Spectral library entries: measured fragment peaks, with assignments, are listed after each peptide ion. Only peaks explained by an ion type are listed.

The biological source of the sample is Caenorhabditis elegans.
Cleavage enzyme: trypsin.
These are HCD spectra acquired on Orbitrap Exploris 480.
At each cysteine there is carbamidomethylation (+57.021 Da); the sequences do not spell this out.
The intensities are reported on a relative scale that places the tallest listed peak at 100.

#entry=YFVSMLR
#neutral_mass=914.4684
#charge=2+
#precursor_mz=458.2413
m/z,norm. int. [%],Annotation
136.075,100.0,immonium Y
605.340,96.1,y_5
283.143,68.1,a_2
506.272,49.8,y_4
120.080,37.0,immonium F
752.408,34.2,y_6
311.137,18.6,b_2
175.119,11.7,y_1
419.242,4.9,y_3
271.176,4.8,y_2-NH3
489.243,3.1,y_4-NH3
587.328,2.7,y_5-H2O
588.313,2.4,y_5-NH3
288.201,2.0,y_2
219.079,1.9,int SM
158.093,1.6,y_1-NH3
402.214,1.6,y_3-NH3
332.160,1.4,int SML
//
Match confidence: 99%